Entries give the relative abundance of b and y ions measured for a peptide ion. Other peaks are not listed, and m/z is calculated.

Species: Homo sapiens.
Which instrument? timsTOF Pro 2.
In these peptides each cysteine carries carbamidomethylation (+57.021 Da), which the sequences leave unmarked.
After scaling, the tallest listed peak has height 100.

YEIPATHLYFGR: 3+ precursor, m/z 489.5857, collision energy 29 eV
293.1132 ... 71 = b2 / 379.2088 ... 45 = y3 /
396.7112 ... 36 = y6(2+) / 447.2350 ... 92 = y7(2+) /
482.7536 ... 24 = y8(2+) / 531.2800 ... 100 = y9(2+) /
542.2722 ... 12 = y4 / 655.3562 ... 79 = y5 /
893.4628 ... 45 = y7 / 1061.5527 ... 23 = y9

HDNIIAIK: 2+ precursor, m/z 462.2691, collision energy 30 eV
253.0931 ... 22 = b2 / 260.1969 ... 23 = y2 /
331.2340 ... 30 = y3 / 367.1360 ... 52 = b3 /
444.3181 ... 34 = y4 / 480.2201 ... 100 = b4 /
557.4021 ... 43 = y5 / 593.3042 ... 65 = b5 /
664.3413 ... 61 = b6 / 671.4450 ... 48 = y6 /
777.4254 ... 11 = b7 / 786.4720 ... 43 = y7

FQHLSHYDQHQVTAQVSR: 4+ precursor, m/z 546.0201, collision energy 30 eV
262.1510 ... 16 = y2 / 361.2194 ... 70 = y3 /
375.6877 ... 38 = b6(2+) / 413.1932 ... 33 = b3 /
444.7485 ... 19 = y8(2+) / 489.2780 ... 67 = y4 /
513.2780 ... 31 = y9(2+) / 514.7328 ... 58 = b8(2+) /
526.2772 ... 21 = b4 / 560.3151 ... 67 = y5 /
577.3073 ... 31 = y10(2+) / 578.7621 ... 43 = b9(2+) /
613.3093 ... 27 = b5 / 634.8207 ... 28 = y11(2+) /
647.2916 ... 41 = b10(2+) / 661.3628 ... 100 = y6 /
711.3209 ... 22 = b11(2+) / 716.3524 ... 23 = y12(2+) /
750.3682 ... 19 = b6 / 760.4312 ... 67 = y7 /
760.8551 ... 30 = b12(2+) / 784.8818 ... 24 = y13(2+) /
811.3790 ... 39 = b13(2+) / 828.3979 ... 41 = y14(2+) /
888.4897 ... 42 = y8 / 1028.4585 ... 27 = b8 /
1156.5171 ... 9 = b9

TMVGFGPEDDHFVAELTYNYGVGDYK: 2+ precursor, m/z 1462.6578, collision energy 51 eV
310.1761 ... 94 = y2 / 482.2245 ... 76 = y4 /
536.2537 ... 46 = b5 / 581.2930 ... 100 = y5 /
593.2752 ... 46 = b6 / 638.3144 ... 20 = y6 /
819.3705 ... 52 = b8 / 915.4207 ... 19 = y8 /
934.3975 ... 46 = b9 / 1049.4244 ... 67 = b10 /
1078.4840 ... 20 = y9 / 1186.4834 ... 76 = b11 /
1292.6157 ... 22 = y11

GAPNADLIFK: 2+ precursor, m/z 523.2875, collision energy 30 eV
294.1812 ... 63 = y2 / 407.2653 ... 11 = y3 /
411.1987 ... 44 = b5 / 520.3494 ... 53 = y4 /
635.3763 ... 39 = y5 / 639.3097 ... 42 = b7 /
706.4134 ... 100 = y6 / 820.4564 ... 50 = y7 /
917.5091 ... 25 = y8

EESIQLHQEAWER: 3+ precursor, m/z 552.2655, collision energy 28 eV
259.0925 ... 53 = b2 / 346.1245 ... 42 = b3 /
459.2086 ... 15 = b4 / 478.2227 ... 66 = y7(2+) /
490.2408 ... 31 = y3 / 534.7647 ... 41 = y8(2+) /
561.2780 ... 42 = y4 / 598.7940 ... 60 = y9(2+) /
655.3360 ... 73 = y10(2+) / 690.3206 ... 28 = y5 /
698.8521 ... 100 = y11(2+) / 700.3512 ... 24 = b6 /
763.3734 ... 67 = y12(2+) / 818.3792 ... 31 = y6 /
955.4380 ... 21 = y7

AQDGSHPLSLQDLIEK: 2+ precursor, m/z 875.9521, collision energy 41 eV
276.1554 ... 15 = y2 / 389.2395 ... 15 = y3 /
459.1834 ... 34 = b5 / 596.2423 ... 57 = b6 /
617.3505 ... 35 = y5 / 693.2951 ... 20 = b7 /
806.3792 ... 31 = b8 / 945.5251 ... 42 = y8 /
1006.4952 ... 38 = b10 / 1155.6620 ... 100 = y10 /
1249.5808 ... 43 = b12 / 1362.6648 ... 17 = b13

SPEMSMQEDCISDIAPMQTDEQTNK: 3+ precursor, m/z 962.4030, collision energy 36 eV
482.2225 ... 100 = y8(2+) / 596.2692 ... 100 = y10(2+) /
631.7877 ... 42 = y11(2+) / 663.2477 ... 23 = b6 /
688.3297 ... 49 = y12(2+) / 734.3315 ... 42 = y6 /
789.3593 ... 82 = y14(2+) / 791.3062 ... 91 = b7 /
963.4378 ... 70 = y8 / 1035.3757 ... 40 = b9 /
1191.5310 ... 74 = y10

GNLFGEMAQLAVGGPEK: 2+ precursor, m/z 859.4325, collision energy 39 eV
276.1554 ... 14 = y2 / 285.1557 ... 100 = b3 /
373.2082 ... 20 = y3 / 430.2296 ... 28 = y4 /
432.2242 ... 36 = b4 / 487.2511 ... 45 = y5 /
489.2456 ... 22 = b5 / 586.3195 ... 51 = y6 /
618.2882 ... 30 = b6 / 657.3566 ... 27 = y7 /
749.3287 ... 50 = b7 / 770.4407 ... 24 = y8 /
820.3658 ... 33 = b8 / 898.4993 ... 18 = y9 /
948.4244 ... 34 = b9 / 969.5364 ... 7 = y10 /
1061.5084 ... 39 = b10 / 1100.5769 ... 24 = y11 /
1132.5455 ... 26 = b11 / 1286.6409 ... 18 = y13 /
1288.6354 ... 7 = b13